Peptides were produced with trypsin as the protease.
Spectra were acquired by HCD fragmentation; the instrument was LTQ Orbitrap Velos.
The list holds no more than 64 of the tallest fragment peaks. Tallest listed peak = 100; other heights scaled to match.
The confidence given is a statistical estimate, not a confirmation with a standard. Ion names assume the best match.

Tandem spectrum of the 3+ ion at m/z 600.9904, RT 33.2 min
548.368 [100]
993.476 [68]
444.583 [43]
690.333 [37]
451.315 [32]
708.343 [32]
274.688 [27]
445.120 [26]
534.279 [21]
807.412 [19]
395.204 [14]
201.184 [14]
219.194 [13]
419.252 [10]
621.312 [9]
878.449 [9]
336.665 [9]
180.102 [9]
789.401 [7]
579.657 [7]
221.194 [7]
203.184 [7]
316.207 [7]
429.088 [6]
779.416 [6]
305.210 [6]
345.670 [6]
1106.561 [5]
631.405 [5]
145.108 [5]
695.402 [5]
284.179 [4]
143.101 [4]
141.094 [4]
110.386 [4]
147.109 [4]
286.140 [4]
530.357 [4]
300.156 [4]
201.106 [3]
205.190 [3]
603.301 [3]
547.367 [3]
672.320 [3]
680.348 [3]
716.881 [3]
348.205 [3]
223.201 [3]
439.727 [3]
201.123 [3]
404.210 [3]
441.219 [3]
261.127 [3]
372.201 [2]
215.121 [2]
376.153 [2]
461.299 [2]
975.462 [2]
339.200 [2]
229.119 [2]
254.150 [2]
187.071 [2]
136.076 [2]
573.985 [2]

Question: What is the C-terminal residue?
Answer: K (lysine).

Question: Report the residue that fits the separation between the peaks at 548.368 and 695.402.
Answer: The two peaks differ by 147.034; this matches methionine (M) with oxidation, residue mass 147.035.

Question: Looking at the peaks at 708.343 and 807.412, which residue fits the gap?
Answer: Observed difference: 99.069. Matching residue: valine (V). Residue mass: 99.068.

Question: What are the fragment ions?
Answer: 451.315 = y1; 548.368 = y2; 274.688 = y2++; 695.402 = y3; 348.205 = y3++; 419.252 = b1; 534.279 = b2; 621.312 = b3; 708.343 = b4; 807.412 = b5; 878.449 = b6; 993.476 = b7; 1106.561 = b8; 530.357 = y2-H2O; 631.405 = y3-CH4SO; 316.207 = y3-CH4SO++; 603.301 = b3-H2O; 690.333 = b4-H2O; 789.401 = b5-H2O; 975.462 = b7-H2O; 680.348 = a4; 779.416 = a5; 579.657 = precursor-CH4SO+++; 187.071 = internal-AD; 201.123 = internal-DL-CO; 229.119 = internal-DL; 261.127 = internal-LM[+15.9949]; 286.140 = internal-VAD; 300.156 = internal-ADL; 376.153 = internal-DLM[+15.9949]; 305.210 = tag ion

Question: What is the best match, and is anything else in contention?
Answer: [+304.2054]-NDSSVADLM[+15.9949]PK[+304.2054]
Assignment confidence: 0.99
Competing matches: none in contention